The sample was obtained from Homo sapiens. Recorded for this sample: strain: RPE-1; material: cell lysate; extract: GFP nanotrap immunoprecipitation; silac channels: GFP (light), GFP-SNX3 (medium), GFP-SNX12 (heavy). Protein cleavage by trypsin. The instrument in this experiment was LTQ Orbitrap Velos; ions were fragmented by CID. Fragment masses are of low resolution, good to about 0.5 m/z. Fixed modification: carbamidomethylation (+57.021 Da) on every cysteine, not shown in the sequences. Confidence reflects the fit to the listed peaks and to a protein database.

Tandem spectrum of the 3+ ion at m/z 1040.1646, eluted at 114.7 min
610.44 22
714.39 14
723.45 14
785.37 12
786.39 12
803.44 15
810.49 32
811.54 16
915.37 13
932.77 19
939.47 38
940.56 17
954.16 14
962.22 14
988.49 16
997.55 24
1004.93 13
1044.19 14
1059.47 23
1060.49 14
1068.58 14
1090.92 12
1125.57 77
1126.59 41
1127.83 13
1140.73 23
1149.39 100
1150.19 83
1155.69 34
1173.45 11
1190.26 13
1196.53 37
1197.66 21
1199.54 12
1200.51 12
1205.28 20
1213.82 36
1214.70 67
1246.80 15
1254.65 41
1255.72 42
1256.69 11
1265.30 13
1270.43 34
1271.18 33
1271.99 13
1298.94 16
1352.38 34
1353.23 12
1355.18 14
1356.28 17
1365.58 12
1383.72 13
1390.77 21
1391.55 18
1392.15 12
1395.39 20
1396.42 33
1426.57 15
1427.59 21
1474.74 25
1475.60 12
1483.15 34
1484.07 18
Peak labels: [(610.44, "y6+"), (723.45, "y7+"), (810.49, "y8+"), (811.54, "y8+ 13C"), (939.47, "y9+"), (940.56, "y9+ 13C"), (988.49, "b17-H2O++"), (997.55, "b17++"), (1068.58, "y10+"), (1090.92, "b19++"), (1125.57, "y11+"), (1126.59, "y11+ 13C"), (1149.39, "y20++"), (1199.54, "b11+"), (1213.82, "y21++"), (1254.65, "y12+"), (1270.43, "y22++"), (1352.38, "y23++"), (1355.18, "b24++"), (1383.72, "y13+"), (1390.77, "b25++"), (1426.57, "b26++"), (1474.74, "y26++"), (1483.15, "b27++")]
Sequence: GLSASYLEPDR[Label:13C(6)15N(4)]YDEEEEGEESISLAAIK[Label:13C(6)15N(2)] (secure, 99%)
Mods: a heavy SILAC label on R11 and a heavy SILAC label on K28
Molecular formula: C121[13C]12H206N26[15N]6O53
Theoretical neutral mass: 3117.4633 Da
Precursor error: +2.8 ppm
Share of listed intensity explained: 46%
Bonds covered: 18 of 27
From protein: RNA polymerase-associated protein LEO1 (LEO1, Q8WVC0)
Residues whose order the peaks leave open: G1-L2, S3-S5, P9-R11, Y12-E15, S23-L24